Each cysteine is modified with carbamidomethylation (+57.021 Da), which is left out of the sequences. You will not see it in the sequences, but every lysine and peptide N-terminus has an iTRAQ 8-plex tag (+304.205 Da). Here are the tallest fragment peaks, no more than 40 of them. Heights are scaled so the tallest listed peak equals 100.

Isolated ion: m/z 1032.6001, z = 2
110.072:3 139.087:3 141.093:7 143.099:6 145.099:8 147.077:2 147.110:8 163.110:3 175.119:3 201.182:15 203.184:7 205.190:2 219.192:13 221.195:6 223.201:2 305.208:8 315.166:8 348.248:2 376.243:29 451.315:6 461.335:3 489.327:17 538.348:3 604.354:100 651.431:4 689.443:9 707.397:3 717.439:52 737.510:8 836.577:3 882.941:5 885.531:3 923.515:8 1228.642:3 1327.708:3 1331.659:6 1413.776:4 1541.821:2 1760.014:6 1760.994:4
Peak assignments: 737.510: b(1), 451.315: y(1), 651.431: y(3), 1413.776: b(7), 707.397: b(7)(2+), 836.577: b(2), 538.348: y(2), 1327.708: y(9)
Sequence: KVGEFEDLSK
Match probability: 0.90
Modified residues: only the fixed ones
Formula: C72[13C]21H154N21[15N]3O27
Monoisotopic mass: 2063.2031 Da
Precursor mass error: -8.4 ppm
Protein match: CAP-Gly domain-containing protein (C7M84_013126, A0A3R7PEQ3)
Location: 186-195
Protein's organism: Penaeus vannamei
Precursor neutral mass: 2063.186 Da
Order not fixed by the main ion series: G3-D7

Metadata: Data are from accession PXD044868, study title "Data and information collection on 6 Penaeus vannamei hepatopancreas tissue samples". Organism of origin: Penaeus vannamei. Recorded for this sample: material: hepatopancreas; treatment: white spot syndrome virus infection; time: 12 h post infection. For digestion, trypsin was used. What were the spectra measured on? Q Exactive HF.